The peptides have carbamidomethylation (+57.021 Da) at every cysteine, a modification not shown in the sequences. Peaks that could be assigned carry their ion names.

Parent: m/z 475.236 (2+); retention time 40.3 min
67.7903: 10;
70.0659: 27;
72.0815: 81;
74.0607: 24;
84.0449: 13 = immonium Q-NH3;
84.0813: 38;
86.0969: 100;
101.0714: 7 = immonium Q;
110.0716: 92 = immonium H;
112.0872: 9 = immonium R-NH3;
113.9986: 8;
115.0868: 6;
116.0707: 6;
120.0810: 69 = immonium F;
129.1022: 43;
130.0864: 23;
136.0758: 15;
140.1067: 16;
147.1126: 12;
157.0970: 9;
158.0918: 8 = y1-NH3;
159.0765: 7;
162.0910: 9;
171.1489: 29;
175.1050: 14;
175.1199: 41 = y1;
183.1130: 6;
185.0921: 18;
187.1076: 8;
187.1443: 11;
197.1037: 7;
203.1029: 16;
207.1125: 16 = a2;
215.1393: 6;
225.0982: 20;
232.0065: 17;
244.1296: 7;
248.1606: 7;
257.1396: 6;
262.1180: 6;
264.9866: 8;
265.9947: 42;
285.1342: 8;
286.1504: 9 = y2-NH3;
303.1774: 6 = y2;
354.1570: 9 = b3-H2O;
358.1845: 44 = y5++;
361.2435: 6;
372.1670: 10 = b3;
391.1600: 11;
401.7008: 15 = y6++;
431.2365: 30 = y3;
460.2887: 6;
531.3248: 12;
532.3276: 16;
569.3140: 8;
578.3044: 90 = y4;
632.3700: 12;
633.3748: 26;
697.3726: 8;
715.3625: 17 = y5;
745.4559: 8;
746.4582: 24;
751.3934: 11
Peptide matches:
#1 FSHFQQR	0.99
PTMs: none
Cleavages seen: 6 of 6
Measured neutral mass: 948.457 Da
Termini: one end was not made by the enzyme
Order not fixed by the main ion series: none

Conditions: Digest: trypsin. The measurements used Q Exactive as the mass spectrometer and HCD for fragmentation.